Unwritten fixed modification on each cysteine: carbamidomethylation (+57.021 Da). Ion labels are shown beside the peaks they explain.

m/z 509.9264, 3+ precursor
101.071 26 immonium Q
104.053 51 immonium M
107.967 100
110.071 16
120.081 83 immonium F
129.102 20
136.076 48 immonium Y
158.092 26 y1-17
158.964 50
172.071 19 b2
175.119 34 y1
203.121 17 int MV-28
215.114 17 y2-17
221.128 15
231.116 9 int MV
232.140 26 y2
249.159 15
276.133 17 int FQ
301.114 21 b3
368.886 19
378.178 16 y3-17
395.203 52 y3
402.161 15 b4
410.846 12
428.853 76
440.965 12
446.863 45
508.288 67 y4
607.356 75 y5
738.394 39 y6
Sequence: NGETFQLMVLYGR - 0.99
Modified residues: none
Intensity explained: 63%
Neutral mass: 1526.757 Da
Residues whose order the peaks leave open: N1-G2, F5-L7

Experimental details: Sample: Rattus norvegicus. Sample conditions: method: nanoLC-MS/MS, data-dependent acquisition, label-free. Peptides were generated by digestion with trypsin.